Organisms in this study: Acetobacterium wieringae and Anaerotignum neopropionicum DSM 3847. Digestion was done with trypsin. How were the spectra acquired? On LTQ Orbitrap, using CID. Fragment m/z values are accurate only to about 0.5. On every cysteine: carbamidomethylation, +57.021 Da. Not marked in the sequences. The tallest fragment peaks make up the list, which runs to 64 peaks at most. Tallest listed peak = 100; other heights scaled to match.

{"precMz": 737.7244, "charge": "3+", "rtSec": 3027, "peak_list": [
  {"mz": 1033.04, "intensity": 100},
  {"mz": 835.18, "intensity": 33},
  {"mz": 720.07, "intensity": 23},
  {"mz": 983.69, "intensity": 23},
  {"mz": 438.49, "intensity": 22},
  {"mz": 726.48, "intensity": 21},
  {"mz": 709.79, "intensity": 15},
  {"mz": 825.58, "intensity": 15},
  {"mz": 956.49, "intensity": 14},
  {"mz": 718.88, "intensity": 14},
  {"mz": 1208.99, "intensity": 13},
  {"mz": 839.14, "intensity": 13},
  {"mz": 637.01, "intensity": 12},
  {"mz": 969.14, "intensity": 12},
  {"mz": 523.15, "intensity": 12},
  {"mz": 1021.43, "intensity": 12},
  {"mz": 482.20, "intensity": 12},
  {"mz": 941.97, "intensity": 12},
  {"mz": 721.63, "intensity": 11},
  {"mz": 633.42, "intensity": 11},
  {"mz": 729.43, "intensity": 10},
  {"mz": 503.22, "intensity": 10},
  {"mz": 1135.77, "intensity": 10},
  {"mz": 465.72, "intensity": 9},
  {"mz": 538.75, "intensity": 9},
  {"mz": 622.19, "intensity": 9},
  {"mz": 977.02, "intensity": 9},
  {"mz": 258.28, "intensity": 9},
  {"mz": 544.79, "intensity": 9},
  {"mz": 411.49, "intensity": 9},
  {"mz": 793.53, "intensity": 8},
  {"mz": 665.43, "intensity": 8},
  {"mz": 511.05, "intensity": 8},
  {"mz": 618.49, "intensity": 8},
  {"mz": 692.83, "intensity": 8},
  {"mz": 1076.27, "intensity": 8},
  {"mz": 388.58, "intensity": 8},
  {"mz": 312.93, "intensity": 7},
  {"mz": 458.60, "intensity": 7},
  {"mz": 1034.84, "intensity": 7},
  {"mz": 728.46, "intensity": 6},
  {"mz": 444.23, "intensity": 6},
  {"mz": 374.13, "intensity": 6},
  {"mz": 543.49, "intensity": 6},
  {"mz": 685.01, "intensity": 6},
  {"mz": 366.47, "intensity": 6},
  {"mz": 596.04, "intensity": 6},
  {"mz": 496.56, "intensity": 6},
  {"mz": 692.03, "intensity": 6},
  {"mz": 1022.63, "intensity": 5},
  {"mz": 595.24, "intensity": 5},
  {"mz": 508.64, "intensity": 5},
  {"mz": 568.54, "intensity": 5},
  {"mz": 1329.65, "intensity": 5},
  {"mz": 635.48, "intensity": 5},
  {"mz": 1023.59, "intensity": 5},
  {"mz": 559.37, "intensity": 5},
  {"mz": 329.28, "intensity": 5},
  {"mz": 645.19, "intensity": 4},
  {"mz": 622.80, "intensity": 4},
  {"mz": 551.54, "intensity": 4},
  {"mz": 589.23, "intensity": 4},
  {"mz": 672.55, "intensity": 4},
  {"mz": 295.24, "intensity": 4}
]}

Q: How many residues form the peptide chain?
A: The peptide has 20 residues.

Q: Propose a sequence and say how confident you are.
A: AGEADVLLVHAITQEEQFIK (near certain, 99%)

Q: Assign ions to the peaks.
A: b3 258.28, b4 329.28, b5 444.23, b10++ 503.22, b11++ 538.75, y9++ 568.54, b13-H2O++ 637.01, y11++ 672.55, b14++ 709.79, y6 793.53, y14++ 835.18, b16++ 839.14, y16++ 941.97, b19++ 1033.04, y9 1135.77

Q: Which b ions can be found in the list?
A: b3, b4, b5, b10, b11, b14, b16 and b19.

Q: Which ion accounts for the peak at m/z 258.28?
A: The ion b3 gives the peak at m/z 258.28; it corresponds to the first 3 residues (AGE), charge 1+.

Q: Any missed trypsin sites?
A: No missed cleavages.